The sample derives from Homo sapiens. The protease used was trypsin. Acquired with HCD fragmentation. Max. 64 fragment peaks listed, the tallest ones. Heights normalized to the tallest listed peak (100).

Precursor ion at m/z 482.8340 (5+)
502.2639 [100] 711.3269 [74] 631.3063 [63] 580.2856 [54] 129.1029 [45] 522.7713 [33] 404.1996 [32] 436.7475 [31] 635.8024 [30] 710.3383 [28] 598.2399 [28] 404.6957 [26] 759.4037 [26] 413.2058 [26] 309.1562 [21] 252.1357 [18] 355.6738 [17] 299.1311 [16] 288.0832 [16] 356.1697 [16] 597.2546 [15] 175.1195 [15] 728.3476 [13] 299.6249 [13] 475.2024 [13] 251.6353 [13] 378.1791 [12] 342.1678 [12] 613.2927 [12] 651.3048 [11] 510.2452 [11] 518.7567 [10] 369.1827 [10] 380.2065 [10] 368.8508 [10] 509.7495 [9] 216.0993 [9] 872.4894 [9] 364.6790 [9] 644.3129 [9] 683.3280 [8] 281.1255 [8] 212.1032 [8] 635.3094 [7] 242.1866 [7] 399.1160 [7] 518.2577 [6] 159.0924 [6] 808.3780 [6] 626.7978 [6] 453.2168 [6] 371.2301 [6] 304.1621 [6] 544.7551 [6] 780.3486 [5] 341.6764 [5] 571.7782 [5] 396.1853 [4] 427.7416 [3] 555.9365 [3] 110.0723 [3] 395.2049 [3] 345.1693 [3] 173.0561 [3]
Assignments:
175.1195  y1 +R
304.1621  y2 +E
502.2639  y4 +PT
251.6353  y4++
631.3063  y5 +E
759.4037  y6 +K
380.2065  y6++
872.4894  y7 +L
436.7475  y7++
522.7713  y9++ +GD
580.2856  y10++ +D
644.3129  y11++ +Q
683.3280  y19+++
728.3476  b6
364.6790  b6++
413.2058  b7++ +P
518.7567  b10++ +PGG
613.2927  y5-H2O
427.7416  y7-H2O++
635.3094  y11-H2O++
635.8024  y11-NH3++
345.1693  b3-H2O
597.2546  b5-H2O
598.2399  b5-NH3
299.1311  b5-H2O++
299.6249  b5-NH3++
710.3383  b6-H2O
711.3269  b6-NH3
355.6738  b6-H2O++
356.1697  b6-NH3++
808.3780  b7-NH3
404.1996  b7-H2O++
404.6957  b7-NH3++
453.2168  b8-NH3++
509.7495  b10-H2O++
510.2452  b10-NH3++
173.0561  internal DG
212.1032  internal PGG
216.0993  internal SQ
242.1866  internal LK
252.1357  internal PPG
288.0832  internal DGD
309.1562  internal PPGG
371.2301  internal LKE
110.0723  Imm-H
Sequence: QPHHDLPPGGSQDGDLKEPTER
Estimated confidence: 0.99
Mods: none
Formula: C101H156N32O37
Calculated mass: 2409.1309 Da
Precursor mass error: +1.1 ppm
Explained intensity: 83%
Protein match: Carbohydrate sulfotransferase 8 (CHST8, Q9H2A9)
Location: 53-74
Protein's organism: Homo sapiens
Precursor neutral mass: 2409.134 Da
Order taken from the database: Q1-H3, H4-L6, P8-G10, G14-D15, P19-T20